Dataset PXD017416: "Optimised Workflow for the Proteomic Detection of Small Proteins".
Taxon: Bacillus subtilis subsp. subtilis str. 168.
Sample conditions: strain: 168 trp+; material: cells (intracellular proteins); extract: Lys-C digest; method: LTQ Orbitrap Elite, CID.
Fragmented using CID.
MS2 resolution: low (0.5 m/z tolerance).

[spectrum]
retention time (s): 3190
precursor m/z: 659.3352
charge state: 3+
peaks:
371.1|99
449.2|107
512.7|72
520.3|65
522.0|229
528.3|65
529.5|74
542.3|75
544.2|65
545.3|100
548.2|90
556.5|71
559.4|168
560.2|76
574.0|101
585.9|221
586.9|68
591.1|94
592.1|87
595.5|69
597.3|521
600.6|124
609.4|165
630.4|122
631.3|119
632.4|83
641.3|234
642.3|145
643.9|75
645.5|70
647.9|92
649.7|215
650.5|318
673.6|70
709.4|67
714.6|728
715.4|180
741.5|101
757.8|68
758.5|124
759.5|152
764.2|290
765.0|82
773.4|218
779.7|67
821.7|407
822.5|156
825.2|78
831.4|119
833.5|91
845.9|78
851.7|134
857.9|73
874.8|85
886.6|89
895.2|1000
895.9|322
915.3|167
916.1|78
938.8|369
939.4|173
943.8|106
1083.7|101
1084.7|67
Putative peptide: VSFDVEQ[+0.9840]GARGAQAANVQK
Assignment confidence: 0.50
Not ruled out: VSFDVEQGARGAQAANVQK picked at isotope +1 (confidence 0.30); VSFDVEQGARGAQ[+0.9840]AANVQK (confidence 0.10)
Organism: Bacillus subtilis
Precursor neutral mass: 1974.984 Da
Fragment assignments (first sequence):
- 895.2: y(17)²⁺
- 714.6: y(14)²⁺
- 597.3: y(17)³⁺
- 821.7: y(16)²⁺
- 938.8: y(18)²⁺
- 650.5: y(13)²⁺
- 522.0: y(10)²⁺
- 585.9: y(12)²⁺
- 559.4: y(5)
- 851.7: b(17)²⁺
- 758.5: y(7)
- 630.4: y(6)
- 449.2: b(4)
- 741.5: y(7)-NH3
- 548.2: b(5)
- 886.6: y(9)
- 560.2: y(5) iso1
- 709.4: b(14)²⁺
- 520.3: a(5)